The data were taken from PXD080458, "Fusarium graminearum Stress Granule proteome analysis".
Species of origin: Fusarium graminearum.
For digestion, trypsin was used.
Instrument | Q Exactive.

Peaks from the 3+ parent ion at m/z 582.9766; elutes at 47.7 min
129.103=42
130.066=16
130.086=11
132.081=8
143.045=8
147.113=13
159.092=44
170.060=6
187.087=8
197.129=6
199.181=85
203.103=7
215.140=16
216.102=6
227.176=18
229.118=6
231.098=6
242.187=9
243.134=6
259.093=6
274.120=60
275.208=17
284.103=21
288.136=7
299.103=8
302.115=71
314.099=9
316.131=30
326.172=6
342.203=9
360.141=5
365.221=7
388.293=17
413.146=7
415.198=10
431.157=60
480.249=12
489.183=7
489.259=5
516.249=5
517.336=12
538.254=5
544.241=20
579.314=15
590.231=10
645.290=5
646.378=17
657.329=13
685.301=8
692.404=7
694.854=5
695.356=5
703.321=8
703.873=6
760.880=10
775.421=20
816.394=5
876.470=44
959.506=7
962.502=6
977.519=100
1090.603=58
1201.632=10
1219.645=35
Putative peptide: ILDWEITTEEELKK
Certainty: high
Close rivals: none
Mods: none
Monoisotopic mass: 1745.9087 Da
Precursor mass error: -0.4 ppm
Matched intensity: 82%
Bonds covered: 12 of 13
Source protein: Pyruvate dehydrogenase E1 component subunit alpha (FUG_LOCUS407464, A0A2H3HTB8)
Peak annotations: 129.103 -> y1-H2O; 130.086 -> y1-NH3; 147.113 -> y1; 159.092 -> imm(W); 197.129 -> int. IT-H2O; 199.181 -> a2; 203.103 -> int. TT; 215.140 -> int. IT; 227.176 -> b2; 229.118 -> int. LD; 231.098 -> int. TE; 243.134 -> int. EI; 259.093 -> int. EE; 274.120 -> int. DW-CO; 275.208 -> y2; 288.136 -> int. WE-CO; 302.115 -> int. DW; 316.131 -> int. WE; 342.203 -> b3; 360.141 -> int. TEE; 388.293 -> y3; 413.146 -> int. DWE-H2O; 415.198 -> int. LDW; 431.157 -> int. DWE; 489.183 -> int. TEEE; 489.259 -> y8++; 517.336 -> y4; 544.241 -> int. LDWE; 646.378 -> y5; 657.329 -> b5; 694.854 -> y11-NH3++; 695.356 -> y11-NH3++ isotope; 760.880 -> y12++; 775.421 -> y6; 876.470 -> y7; 959.506 -> y8-H2O; 977.519 -> y8; 1090.603 -> y9; 1201.632 -> y10-H2O; 1219.645 -> y10
Another precursor seems to contribute: LKEPDDAANTLVDAFK, 3+, precursor 582.97. Ions: 242.187 -> b2; 365.221 -> y3; 480.249 -> y4; 579.314 -> y5; 692.404 -> y6